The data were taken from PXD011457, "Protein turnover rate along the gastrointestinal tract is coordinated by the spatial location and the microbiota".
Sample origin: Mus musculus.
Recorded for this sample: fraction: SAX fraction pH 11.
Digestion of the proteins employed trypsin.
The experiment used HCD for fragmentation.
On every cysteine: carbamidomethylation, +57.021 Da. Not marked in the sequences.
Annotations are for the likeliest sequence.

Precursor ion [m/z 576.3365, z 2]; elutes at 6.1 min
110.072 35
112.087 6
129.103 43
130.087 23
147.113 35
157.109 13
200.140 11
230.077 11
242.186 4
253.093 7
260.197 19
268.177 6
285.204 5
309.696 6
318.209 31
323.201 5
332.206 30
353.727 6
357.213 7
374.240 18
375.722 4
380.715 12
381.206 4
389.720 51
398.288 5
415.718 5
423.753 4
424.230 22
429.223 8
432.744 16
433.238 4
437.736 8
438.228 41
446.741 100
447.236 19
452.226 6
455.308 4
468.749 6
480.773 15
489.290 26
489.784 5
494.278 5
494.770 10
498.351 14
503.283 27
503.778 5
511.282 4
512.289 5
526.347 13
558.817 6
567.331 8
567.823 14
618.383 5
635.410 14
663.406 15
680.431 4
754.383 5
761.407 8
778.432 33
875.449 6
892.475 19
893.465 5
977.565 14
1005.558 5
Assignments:
mz,ion
147.113,y1+ +K
260.197,y2+ +L
374.240,y3+ +N
754.383,y7+
285.204,b2+ +RK
398.288,b3+ +L
455.308,b4+ +G
526.347,b5+ +A
663.406,b6+ +H
332.206,b6++
778.432,b7+ +D
389.720,b7++
892.475,b8+ +N
446.741,b8++
1005.558,b9+ +L
503.283,b9++
129.103,y1-H2O+
130.087,y1-NH3+
242.186,y2-H2O+
357.213,y3-NH3+
268.177,b2-NH3+
323.201,b6-H2O++
761.407,b7-NH3+
380.715,b7-H2O++
381.206,b7-NH3++
875.449,b8-NH3+
437.736,b8-H2O++
438.228,b8-NH3++
494.278,b9-H2O++
494.770,b9-NH3++
498.351,a5+
635.410,a6+
977.565,a9+
567.331,prec-H2O++
567.823,prec-NH3++
230.077,int DN
253.093,int HD
110.072,Imm-H
112.087,Imm-R-NH3
Sequences that fit: {"RKLGAHDNLK": "99%"}
Mods: none
Explained intensity: 74%
Bonds covered: 8 of 9
Taxon: Mus musculus